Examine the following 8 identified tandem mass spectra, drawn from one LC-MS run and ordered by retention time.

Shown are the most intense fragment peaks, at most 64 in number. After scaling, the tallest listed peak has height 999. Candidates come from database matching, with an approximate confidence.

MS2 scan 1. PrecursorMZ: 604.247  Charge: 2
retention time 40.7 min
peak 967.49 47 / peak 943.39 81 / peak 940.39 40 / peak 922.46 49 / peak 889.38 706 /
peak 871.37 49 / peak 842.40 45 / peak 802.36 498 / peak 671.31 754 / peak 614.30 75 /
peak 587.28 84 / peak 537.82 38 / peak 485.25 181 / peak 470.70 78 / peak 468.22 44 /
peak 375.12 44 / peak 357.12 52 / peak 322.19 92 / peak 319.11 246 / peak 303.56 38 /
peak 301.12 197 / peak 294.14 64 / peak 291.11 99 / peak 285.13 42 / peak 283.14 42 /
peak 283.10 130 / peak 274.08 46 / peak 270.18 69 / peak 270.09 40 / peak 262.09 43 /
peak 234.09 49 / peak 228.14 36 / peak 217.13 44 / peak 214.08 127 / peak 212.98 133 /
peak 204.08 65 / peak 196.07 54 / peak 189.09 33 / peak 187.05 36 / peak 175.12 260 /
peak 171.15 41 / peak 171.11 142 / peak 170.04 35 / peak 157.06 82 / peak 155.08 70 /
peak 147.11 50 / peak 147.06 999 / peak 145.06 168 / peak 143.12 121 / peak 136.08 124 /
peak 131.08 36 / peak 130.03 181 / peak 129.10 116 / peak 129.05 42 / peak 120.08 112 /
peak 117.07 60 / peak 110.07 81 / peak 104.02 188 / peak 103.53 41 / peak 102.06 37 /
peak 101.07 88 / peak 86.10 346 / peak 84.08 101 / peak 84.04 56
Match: SGC[Propionamide]SMGEYFR (very high, 99%)
Explained intensity: 45% | Bond coverage: 8 of 9 | Protein match: ATP synthase F(1) complex subunit alpha, mitochondrial (ATP5F1A, P19483) | Precursor neutral mass: 1206.479 Da
Interpreted peaks:
peak 967.49 47 = unknown / peak 943.39 81 = unknown / peak 940.39 40 = unknown / peak 922.46 49 = unknown / peak 889.38 706 = y7 /
peak 871.37 49 = y7-H2O / peak 842.40 45 = unknown / peak 802.36 498 = y6 / peak 671.31 754 = y5 / peak 614.30 75 = y4 /
peak 587.28 84 = unknown / peak 537.82 38 = unknown / peak 485.25 181 = y3 / peak 470.70 78 = unknown / peak 468.22 44 = y3-NH3 /
peak 375.12 44 = unknown / peak 357.12 52 = unknown / peak 322.19 92 = y2 / peak 319.11 246 = b3 / peak 303.56 38 = unknown /
peak 301.12 197 = unknown / peak 294.14 64 = unknown / peak 291.11 99 = a3 / peak 285.13 42 = unknown / peak 283.14 42 = unknown /
peak 283.10 130 = unknown / peak 274.08 46 = unknown / peak 270.18 69 = unknown / peak 270.09 40 = unknown / peak 262.09 43 = int C[Propionamide]S /
peak 234.09 49 = int C[Propionamide]S-CO / peak 228.14 36 = unknown / peak 217.13 44 = unknown / peak 214.08 127 = unknown / peak 212.98 133 = unknown /
peak 204.08 65 = unknown / peak 196.07 54 = unknown / peak 189.09 33 = unknown / peak 187.05 36 = unknown / peak 175.12 260 = y1 /
peak 171.15 41 = unknown / peak 171.11 142 = unknown / peak 170.04 35 = unknown / peak 157.06 82 = unknown / peak 155.08 70 = unknown /
peak 147.11 50 = unknown / peak 147.06 999 = unknown / peak 145.06 168 = b2 / peak 143.12 121 = unknown / peak 136.08 124 = Y immonium /
peak 131.08 36 = unknown / peak 130.03 181 = unknown / peak 129.10 116 = unknown / peak 129.05 42 = unknown / peak 120.08 112 = F immonium /
peak 117.07 60 = a2 / peak 110.07 81 = unknown / peak 104.02 188 = unknown / peak 103.53 41 = unknown / peak 102.06 37 = E immonium /
peak 101.07 88 = unknown / peak 86.10 346 = unknown / peak 84.08 101 = unknown / peak 84.04 56 = E-H2O immonium

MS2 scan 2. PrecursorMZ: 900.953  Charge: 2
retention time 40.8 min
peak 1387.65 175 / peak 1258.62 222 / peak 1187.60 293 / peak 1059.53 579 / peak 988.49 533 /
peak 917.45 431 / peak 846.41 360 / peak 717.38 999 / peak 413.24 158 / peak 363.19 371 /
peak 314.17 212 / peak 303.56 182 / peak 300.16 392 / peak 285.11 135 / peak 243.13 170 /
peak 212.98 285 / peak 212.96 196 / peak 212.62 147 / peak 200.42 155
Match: VAELEAQAAAEPASVSEK selected as M+1 (very high, 99%)
Explained intensity: 82% | Bond coverage: 10 of 17 | Protein match: Homer scaffold protein 3 (HOMER3, F1MW19) | Precursor neutral mass: 1799.891 Da (M+1 peak)
Interpreted peaks:
peak 1387.65 175 = y14 / peak 1258.62 222 = y13 / peak 1187.60 293 = y12 / peak 1059.53 579 = y11 / peak 988.49 533 = y10 /
peak 917.45 431 = y9 / peak 846.41 360 = y8 / peak 717.38 999 = y7 / peak 413.24 158 = b4 / peak 363.19 371 = y3 /
peak 314.17 212 = int AEL / peak 303.56 182 = unknown / peak 300.16 392 = b3 / peak 285.11 135 = unknown / peak 243.13 170 = int EL /
peak 212.98 285 = unknown / peak 212.96 196 = unknown / peak 212.62 147 = unknown / peak 200.42 155 = unknown

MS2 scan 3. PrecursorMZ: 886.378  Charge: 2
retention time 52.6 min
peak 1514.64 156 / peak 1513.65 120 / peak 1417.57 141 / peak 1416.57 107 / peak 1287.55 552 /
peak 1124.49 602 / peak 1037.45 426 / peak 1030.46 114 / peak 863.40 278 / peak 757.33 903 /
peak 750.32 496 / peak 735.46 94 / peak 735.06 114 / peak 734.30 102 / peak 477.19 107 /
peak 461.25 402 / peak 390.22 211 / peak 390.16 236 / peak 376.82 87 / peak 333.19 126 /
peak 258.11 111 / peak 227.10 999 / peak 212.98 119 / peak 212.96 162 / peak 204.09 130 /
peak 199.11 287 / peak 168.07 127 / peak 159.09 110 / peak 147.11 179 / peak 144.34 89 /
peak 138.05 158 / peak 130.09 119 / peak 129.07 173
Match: AGEPEYSC[Propionamide]IC[Propionamide]DAGWK selected as M+1 (very high, 99%)
Explained intensity: 85% | Bond coverage: 12 of 14 | Protein match: Cubilin (CUBN, F1MKV7) | Precursor neutral mass: 1770.741 Da (M+1 peak)
Interpreted peaks:
peak 1514.64 156 = y12 M+1 / peak 1513.65 120 = y12 / peak 1417.57 141 = y11 M+1 / peak 1416.57 107 = y11 / peak 1287.55 552 = y10 /
peak 1124.49 602 = y9 / peak 1037.45 426 = y8 / peak 1030.46 114 = unknown / peak 863.40 278 = y7 / peak 757.33 903 = y12++ /
peak 750.32 496 = y6 / peak 735.46 94 = unknown / peak 735.06 114 = unknown / peak 734.30 102 = b7 / peak 477.19 107 = int PEYS /
peak 461.25 402 = y4 / peak 390.22 211 = y3 / peak 390.16 236 = int PEY / peak 376.82 87 = unknown / peak 333.19 126 = y2 /
peak 258.11 111 = b3 / peak 227.10 999 = int EP / peak 212.98 119 = unknown / peak 212.96 162 = unknown / peak 204.09 130 = unknown /
peak 199.11 287 = int EP-CO / peak 168.07 127 = unknown / peak 159.09 110 = W immonium / peak 147.11 179 = y1 / peak 144.34 89 = unknown /
peak 138.05 158 = unknown / peak 130.09 119 = y1-NH3 / peak 129.07 173 = b2

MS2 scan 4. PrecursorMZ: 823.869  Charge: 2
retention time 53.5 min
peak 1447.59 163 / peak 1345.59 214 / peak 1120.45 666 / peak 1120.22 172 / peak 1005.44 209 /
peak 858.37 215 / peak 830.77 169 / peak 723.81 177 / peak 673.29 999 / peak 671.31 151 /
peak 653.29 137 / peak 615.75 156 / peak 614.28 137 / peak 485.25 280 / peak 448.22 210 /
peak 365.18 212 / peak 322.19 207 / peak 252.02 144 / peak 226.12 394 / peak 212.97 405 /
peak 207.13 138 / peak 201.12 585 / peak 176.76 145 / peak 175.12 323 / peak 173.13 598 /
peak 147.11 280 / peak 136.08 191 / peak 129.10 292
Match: TVTPQN[Deamidated]FSNYESMK (high, 95%)
Explained intensity: 65% | Bond coverage: 7 of 13 | Protein match: medium-chain acyl-CoA ligase (ACSM3, F1MES1) | Precursor neutral mass: 1645.723 Da
Interpreted peaks:
peak 1447.59 163 = unknown / peak 1345.59 214 = y11 / peak 1120.45 666 = y9 / peak 1120.22 172 = unknown / peak 1005.44 209 = y8 /
peak 858.37 215 = y7 / peak 830.77 169 = unknown / peak 723.81 177 = y12++ / peak 673.29 999 = y11++ / peak 671.31 151 = unknown /
peak 653.29 137 = unknown / peak 615.75 156 = y10-H2O++ / peak 614.28 137 = unknown / peak 485.25 280 = unknown / peak 448.22 210 = unknown /
peak 365.18 212 = y3 / peak 322.19 207 = unknown / peak 252.02 144 = unknown / peak 226.12 394 = int PQ / peak 212.97 405 = unknown /
peak 207.13 138 = unknown / peak 201.12 585 = b2 / peak 176.76 145 = unknown / peak 175.12 323 = unknown / peak 173.13 598 = a2 /
peak 147.11 280 = y1 / peak 136.08 191 = Y immonium / peak 129.10 292 = y1-H2O

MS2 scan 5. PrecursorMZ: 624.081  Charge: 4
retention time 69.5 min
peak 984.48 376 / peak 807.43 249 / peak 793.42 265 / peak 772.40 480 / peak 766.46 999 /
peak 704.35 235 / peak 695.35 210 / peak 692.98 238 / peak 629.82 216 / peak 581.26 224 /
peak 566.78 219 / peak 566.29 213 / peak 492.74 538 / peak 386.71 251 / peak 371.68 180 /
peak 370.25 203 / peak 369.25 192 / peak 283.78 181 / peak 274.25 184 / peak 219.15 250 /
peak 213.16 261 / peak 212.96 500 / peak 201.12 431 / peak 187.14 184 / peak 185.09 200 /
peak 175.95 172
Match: IDTHNIIVNQLVFPDPEKPC[Propionamide]K selected as M+2 (high, 85%); alternatively IDTHNIIVN[Deamidated]QLVFPDPEKPC[Propionamide]K selected as M+1 (very low, 5%)
A deamidated peptide is hard to tell from a heavier isotope of the unmodified one.
Explained intensity: 40% | Bond coverage: 6 of 20 | Precursor neutral mass: 2492.295 Da (M+2 peak)
Interpreted peaks (best match):
peak 984.48 376 = y8 / peak 807.43 249 = b7 / peak 793.42 265 = y13++ / peak 772.40 480 = y6 / peak 766.46 999 = unknown /
peak 704.35 235 = unknown / peak 695.35 210 = unknown / peak 692.98 238 = unknown / peak 629.82 216 = unknown / peak 581.26 224 = b5 /
peak 566.78 219 = unknown / peak 566.29 213 = y9++ / peak 492.74 538 = y8++ / peak 386.71 251 = y6++ / peak 371.68 180 = unknown /
peak 370.25 203 = unknown / peak 369.25 192 = unknown / peak 283.78 181 = unknown / peak 274.25 184 = unknown / peak 219.15 250 = unknown /
peak 213.16 261 = unknown / peak 212.96 500 = unknown / peak 201.12 431 = a2 / peak 187.14 184 = unknown / peak 185.09 200 = unknown /
peak 175.95 172 = unknown

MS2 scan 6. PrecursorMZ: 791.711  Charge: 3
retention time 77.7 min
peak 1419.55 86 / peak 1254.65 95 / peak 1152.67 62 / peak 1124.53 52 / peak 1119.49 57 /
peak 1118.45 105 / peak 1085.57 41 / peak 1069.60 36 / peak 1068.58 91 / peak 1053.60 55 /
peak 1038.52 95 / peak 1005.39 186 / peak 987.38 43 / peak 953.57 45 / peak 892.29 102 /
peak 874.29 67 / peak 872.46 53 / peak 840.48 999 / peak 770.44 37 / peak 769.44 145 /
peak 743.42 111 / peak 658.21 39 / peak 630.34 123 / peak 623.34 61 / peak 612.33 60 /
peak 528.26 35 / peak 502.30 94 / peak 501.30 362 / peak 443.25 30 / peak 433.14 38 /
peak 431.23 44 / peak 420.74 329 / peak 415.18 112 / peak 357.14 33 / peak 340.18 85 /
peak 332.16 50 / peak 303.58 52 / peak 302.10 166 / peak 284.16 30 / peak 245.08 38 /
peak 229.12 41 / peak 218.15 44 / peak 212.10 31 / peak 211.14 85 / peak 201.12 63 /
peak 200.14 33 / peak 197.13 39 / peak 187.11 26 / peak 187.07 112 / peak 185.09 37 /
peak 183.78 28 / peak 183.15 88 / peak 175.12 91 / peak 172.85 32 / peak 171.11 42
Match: MGDEGGESELLGEDLPLEPSVAK selected as M+1 (very high, 99%)
Explained intensity: 77% | Bond coverage: 11 of 22 | Protein match: C-Jun-amino-terminal kinase-interacting protein 4 (SPAG9, A0A3Q1NAH5) | Precursor neutral mass: 2372.111 Da (M+1 peak)
Interpreted peaks:
peak 1419.55 86 = b14 / peak 1254.65 95 = y12 / peak 1152.67 62 = unknown / peak 1124.53 52 = unknown / peak 1119.49 57 = unknown /
peak 1118.45 105 = b11 / peak 1085.57 41 = unknown / peak 1069.60 36 = unknown / peak 1068.58 91 = y10 / peak 1053.60 55 = unknown /
peak 1038.52 95 = unknown / peak 1005.39 186 = b10 / peak 987.38 43 = b10-H2O / peak 953.57 45 = y9 / peak 892.29 102 = b9 /
peak 874.29 67 = b9-H2O / peak 872.46 53 = unknown / peak 840.48 999 = y8 / peak 770.44 37 = unknown / peak 769.44 145 = unknown /
peak 743.42 111 = y7 / peak 658.21 39 = b7-H2O / peak 630.34 123 = y6 / peak 623.34 61 = int PLEPSV / peak 612.33 60 = y6-H2O /
peak 528.26 35 = unknown / peak 502.30 94 = unknown / peak 501.30 362 = y5 / peak 443.25 30 = int SELL / peak 433.14 38 = b4 /
peak 431.23 44 = unknown / peak 420.74 329 = y8++ / peak 415.18 112 = int LGED / peak 357.14 33 = unknown / peak 340.18 85 = int PLE /
peak 332.16 50 = unknown / peak 303.58 52 = unknown / peak 302.10 166 = int GDE / peak 284.16 30 = int PSV / peak 245.08 38 = int DE /
peak 229.12 41 = int DL / peak 218.15 44 = y2 / peak 212.10 31 = unknown / peak 211.14 85 = int LP / peak 201.12 63 = y2-NH3 /
peak 200.14 33 = y2-H2O / peak 197.13 39 = unknown / peak 187.11 26 = int SV / peak 187.07 112 = int EG / peak 185.09 37 = int PS /
peak 183.78 28 = unknown / peak 183.15 88 = int LP-CO / peak 175.12 91 = unknown / peak 172.85 32 = unknown / peak 171.11 42 = int LG

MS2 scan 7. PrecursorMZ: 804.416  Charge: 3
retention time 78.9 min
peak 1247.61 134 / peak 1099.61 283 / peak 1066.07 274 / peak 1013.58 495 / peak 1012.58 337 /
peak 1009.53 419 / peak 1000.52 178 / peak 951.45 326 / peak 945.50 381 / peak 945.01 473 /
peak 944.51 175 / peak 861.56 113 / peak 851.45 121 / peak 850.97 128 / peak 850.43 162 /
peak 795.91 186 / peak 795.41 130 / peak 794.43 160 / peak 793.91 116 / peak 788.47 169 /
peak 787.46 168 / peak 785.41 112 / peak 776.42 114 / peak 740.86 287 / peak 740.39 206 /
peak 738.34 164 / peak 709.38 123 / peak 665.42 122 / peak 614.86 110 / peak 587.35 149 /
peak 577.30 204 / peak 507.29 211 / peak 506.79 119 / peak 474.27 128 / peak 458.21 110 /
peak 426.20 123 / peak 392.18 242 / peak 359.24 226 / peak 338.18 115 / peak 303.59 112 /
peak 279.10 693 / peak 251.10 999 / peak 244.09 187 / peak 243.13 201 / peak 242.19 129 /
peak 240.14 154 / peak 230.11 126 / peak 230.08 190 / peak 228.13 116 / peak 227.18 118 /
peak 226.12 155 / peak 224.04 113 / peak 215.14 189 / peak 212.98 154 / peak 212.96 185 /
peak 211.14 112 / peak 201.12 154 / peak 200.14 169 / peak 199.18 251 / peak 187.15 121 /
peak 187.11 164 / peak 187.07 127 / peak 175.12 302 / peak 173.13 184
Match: DYIESTLETEKSPQSLLDLAR selected as M+3 (very high, 98%)
Explained intensity: 41% | Bond coverage: 11 of 20 | Protein match: non-specific serine/threonine protein kinase (TP53RK, A0AAA9TU86) | Precursor neutral mass: 2410.226 Da (M+3 peak)
Interpreted peaks:
peak 1247.61 134 = unknown / peak 1099.61 283 = y10 / peak 1066.07 274 = unknown / peak 1013.58 495 = y9 M+1 / peak 1012.58 337 = y9 /
peak 1009.53 419 = unknown / peak 1000.52 178 = y18-NH3++ / peak 951.45 326 = unknown / peak 945.50 381 = unknown / peak 945.01 473 = y17++ M+1 /
peak 944.51 175 = y17++ / peak 861.56 113 = unknown / peak 851.45 121 = unknown / peak 850.97 128 = unknown / peak 850.43 162 = unknown /
peak 795.91 186 = unknown / peak 795.41 130 = unknown / peak 794.43 160 = unknown / peak 793.91 116 = y14++ / peak 788.47 169 = unknown /
peak 787.46 168 = y7 / peak 785.41 112 = y14-NH3++ / peak 776.42 114 = unknown / peak 740.86 287 = unknown / peak 740.39 206 = unknown /
peak 738.34 164 = unknown / peak 709.38 123 = unknown / peak 665.42 122 = unknown / peak 614.86 110 = unknown / peak 587.35 149 = y5 /
peak 577.30 204 = unknown / peak 507.29 211 = y9++ M+1 / peak 506.79 119 = y9++ / peak 474.27 128 = y4 / peak 458.21 110 = unknown /
peak 426.20 123 = unknown / peak 392.18 242 = b3 / peak 359.24 226 = y3 / peak 338.18 115 = unknown / peak 303.59 112 = unknown /
peak 279.10 693 = b2 / peak 251.10 999 = a2 / peak 244.09 187 = unknown / peak 243.13 201 = unknown / peak 242.19 129 = unknown /
peak 240.14 154 = unknown / peak 230.11 126 = unknown / peak 230.08 190 = unknown / peak 228.13 116 = unknown / peak 227.18 118 = unknown /
peak 226.12 155 = unknown / peak 224.04 113 = unknown / peak 215.14 189 = unknown / peak 212.98 154 = unknown / peak 212.96 185 = unknown /
peak 211.14 112 = unknown / peak 201.12 154 = unknown / peak 200.14 169 = unknown / peak 199.18 251 = unknown / peak 187.15 121 = unknown /
peak 187.11 164 = unknown / peak 187.07 127 = unknown / peak 175.12 302 = y1 / peak 173.13 184 = unknown

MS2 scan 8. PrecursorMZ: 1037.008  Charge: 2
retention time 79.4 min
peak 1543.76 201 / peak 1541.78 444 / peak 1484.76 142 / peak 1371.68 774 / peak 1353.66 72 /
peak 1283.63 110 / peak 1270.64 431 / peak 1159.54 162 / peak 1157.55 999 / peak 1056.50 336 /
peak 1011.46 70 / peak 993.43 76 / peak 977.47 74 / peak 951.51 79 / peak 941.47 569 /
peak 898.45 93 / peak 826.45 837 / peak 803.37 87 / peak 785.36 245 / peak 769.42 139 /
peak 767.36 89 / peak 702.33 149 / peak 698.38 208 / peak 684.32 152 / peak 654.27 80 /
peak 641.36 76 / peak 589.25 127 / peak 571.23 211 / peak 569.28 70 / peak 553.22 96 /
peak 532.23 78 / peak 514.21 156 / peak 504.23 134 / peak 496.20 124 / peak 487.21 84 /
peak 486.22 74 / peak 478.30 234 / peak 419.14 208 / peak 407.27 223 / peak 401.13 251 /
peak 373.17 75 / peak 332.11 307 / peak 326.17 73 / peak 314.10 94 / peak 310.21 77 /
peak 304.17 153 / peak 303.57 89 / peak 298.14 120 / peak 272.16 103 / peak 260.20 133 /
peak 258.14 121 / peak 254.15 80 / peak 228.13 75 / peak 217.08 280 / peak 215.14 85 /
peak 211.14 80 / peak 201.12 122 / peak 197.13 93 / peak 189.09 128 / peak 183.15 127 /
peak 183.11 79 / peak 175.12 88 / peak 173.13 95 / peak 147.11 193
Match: SEDSLGLTITDN[Deamidated]GAGYAFIK (very high, 99%)
Explained intensity: 80% | Bond coverage: 18 of 19 | Protein match: PDZ domain-containing protein GIPC2 (GIPC2, Q1JQD4) | Precursor neutral mass: 2072.001 Da
Interpreted peaks:
peak 1543.76 201 = unknown / peak 1541.78 444 = y15 / peak 1484.76 142 = y14 / peak 1371.68 774 = y13 / peak 1353.66 72 = y13-H2O /
peak 1283.63 110 = unknown / peak 1270.64 431 = y12 / peak 1159.54 162 = unknown / peak 1157.55 999 = y11 / peak 1056.50 336 = y10 /
peak 1011.46 70 = unknown / peak 993.43 76 = unknown / peak 977.47 74 = unknown / peak 951.51 79 = unknown / peak 941.47 569 = y9 /
peak 898.45 93 = b9-H2O / peak 826.45 837 = y8 / peak 803.37 87 = b8 / peak 785.36 245 = b8-H2O / peak 769.42 139 = y7 /
peak 767.36 89 = unknown / peak 702.33 149 = b7 / peak 698.38 208 = y6 / peak 684.32 152 = b7-H2O / peak 654.27 80 = unknown /
peak 641.36 76 = y5 / peak 589.25 127 = b6 / peak 571.23 211 = b6-H2O / peak 569.28 70 = unknown / peak 553.22 96 = unknown /
peak 532.23 78 = b5 / peak 514.21 156 = b5-H2O / peak 504.23 134 = a5 / peak 496.20 124 = unknown / peak 487.21 84 = unknown /
peak 486.22 74 = unknown / peak 478.30 234 = y4 / peak 419.14 208 = b4 / peak 407.27 223 = y3 / peak 401.13 251 = b4-H2O /
peak 373.17 75 = int DSLG / peak 332.11 307 = b3 / peak 326.17 73 = unknown / peak 314.10 94 = b3-H2O / peak 310.21 77 = unknown /
peak 304.17 153 = unknown / peak 303.57 89 = unknown / peak 298.14 120 = unknown / peak 272.16 103 = int GLT / peak 260.20 133 = y2 /
peak 258.14 121 = int SLG / peak 254.15 80 = int GLT-H2O / peak 228.13 75 = unknown / peak 217.08 280 = b2 / peak 215.14 85 = int LT /
peak 211.14 80 = unknown / peak 201.12 122 = int SL / peak 197.13 93 = int LT-H2O / peak 189.09 128 = a2 / peak 183.15 127 = unknown /
peak 183.11 79 = int SL-H2O / peak 175.12 88 = unknown / peak 173.13 95 = int SL-CO / peak 147.11 193 = y1

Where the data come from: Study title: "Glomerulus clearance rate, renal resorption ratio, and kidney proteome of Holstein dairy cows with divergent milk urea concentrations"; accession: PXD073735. Species sampled: Bos taurus. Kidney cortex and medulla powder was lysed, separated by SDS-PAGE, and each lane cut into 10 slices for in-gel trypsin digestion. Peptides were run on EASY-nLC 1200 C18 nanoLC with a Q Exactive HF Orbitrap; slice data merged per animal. Recorded for this sample: strain: German Holstein; material: kidney cortex and medulla; medium: total mixed ration, 15% crude protein. Cleaved with trypsin. Instrument used: Q Exactive HF.